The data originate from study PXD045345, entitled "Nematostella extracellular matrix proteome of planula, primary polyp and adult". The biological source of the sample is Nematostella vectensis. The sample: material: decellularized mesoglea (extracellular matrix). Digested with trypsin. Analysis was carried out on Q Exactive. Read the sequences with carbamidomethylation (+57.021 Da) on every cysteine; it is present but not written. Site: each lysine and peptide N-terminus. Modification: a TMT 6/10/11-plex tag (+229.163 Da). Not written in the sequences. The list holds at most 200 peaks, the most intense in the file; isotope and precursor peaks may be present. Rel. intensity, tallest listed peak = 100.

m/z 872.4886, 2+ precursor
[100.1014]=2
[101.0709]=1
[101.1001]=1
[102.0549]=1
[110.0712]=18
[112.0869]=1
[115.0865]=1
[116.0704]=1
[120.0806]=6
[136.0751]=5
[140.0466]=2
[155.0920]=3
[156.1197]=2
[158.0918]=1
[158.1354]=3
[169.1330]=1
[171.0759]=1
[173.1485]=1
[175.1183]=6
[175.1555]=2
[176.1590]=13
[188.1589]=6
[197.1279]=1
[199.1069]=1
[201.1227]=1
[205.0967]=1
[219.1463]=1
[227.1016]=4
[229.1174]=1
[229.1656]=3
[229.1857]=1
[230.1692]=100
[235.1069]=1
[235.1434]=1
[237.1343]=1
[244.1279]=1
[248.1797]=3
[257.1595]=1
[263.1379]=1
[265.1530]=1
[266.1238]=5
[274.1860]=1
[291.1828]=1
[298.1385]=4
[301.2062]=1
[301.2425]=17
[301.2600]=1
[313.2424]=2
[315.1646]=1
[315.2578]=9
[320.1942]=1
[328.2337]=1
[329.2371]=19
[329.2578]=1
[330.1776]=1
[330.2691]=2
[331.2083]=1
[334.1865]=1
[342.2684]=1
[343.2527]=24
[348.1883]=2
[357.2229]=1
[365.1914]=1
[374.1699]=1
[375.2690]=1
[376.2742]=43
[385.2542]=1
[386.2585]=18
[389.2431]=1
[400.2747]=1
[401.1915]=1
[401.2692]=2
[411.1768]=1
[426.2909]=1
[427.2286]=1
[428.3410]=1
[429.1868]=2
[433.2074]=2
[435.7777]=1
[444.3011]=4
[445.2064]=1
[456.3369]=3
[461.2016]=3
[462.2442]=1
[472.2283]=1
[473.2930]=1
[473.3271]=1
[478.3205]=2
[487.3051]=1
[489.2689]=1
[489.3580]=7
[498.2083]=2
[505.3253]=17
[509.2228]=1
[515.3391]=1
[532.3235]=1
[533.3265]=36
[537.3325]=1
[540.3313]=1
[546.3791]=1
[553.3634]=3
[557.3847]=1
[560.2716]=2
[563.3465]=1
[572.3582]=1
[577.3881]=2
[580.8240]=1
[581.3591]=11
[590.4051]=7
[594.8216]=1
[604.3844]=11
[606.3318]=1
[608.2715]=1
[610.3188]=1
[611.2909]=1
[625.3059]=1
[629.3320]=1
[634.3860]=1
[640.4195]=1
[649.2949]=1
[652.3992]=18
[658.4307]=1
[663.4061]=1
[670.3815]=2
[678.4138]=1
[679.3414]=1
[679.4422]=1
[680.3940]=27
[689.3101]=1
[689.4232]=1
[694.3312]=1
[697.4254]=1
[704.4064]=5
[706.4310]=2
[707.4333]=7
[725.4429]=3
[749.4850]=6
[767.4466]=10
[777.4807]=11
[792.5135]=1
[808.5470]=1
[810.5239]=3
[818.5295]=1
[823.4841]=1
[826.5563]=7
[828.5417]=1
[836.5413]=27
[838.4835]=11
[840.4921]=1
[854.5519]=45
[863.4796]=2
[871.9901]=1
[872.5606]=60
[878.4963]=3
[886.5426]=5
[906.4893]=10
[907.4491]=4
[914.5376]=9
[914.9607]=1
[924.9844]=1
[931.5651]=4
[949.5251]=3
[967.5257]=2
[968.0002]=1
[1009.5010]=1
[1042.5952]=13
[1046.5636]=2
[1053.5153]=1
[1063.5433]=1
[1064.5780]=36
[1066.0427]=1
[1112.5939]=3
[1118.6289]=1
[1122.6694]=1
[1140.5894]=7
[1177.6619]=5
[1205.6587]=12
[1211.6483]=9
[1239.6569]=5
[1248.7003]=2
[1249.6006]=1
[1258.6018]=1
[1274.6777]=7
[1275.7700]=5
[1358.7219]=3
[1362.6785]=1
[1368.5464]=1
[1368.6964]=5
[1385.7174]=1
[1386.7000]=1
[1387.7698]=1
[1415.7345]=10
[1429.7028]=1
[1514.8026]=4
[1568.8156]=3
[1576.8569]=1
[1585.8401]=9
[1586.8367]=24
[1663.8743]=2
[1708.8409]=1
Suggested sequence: VGFFPEAYVEK (confidence 99%)
Molecular formula: C79[13C]8H128N14[15N]2O21
Mass error: -1.3 ppm
Precursor neutral mass: 1742.963 Da
Stretches of unproven order: none
Interpreted peaks:
102.0549,imm E
120.0806,imm F
136.0751,imm Y
230.1692,tag ion
298.1385,internal-PEA
301.2425,a(1)
329.2371,b(1)
374.1699,internal-FPE
376.2742,y(1)
386.2585,b(2)
445.2064,internal-FPEA
461.2016,internal-PEAY
487.3051,y(2)-H2O
533.3265,b(3)
560.2716,internal-PEAYV
604.3844,y(3)
606.3318,y(8)^2
652.3992,a(4)
680.3940,b(4)
689.3101,internal-PEAYVE
767.4466,y(4)
838.4835,y(5)
863.4796,precursor-H2O^2
878.4963,a(6)
906.4893,b(6)
967.5257,y(6)
1046.5636,y(7)-H2O
1064.5780,y(7)
1112.5939,a(8)
1140.5894,b(8)
1211.6483,y(8)
1239.6569,b(9)
1358.7219,y(9)
1368.6964,b(10)
1415.7345,y(10)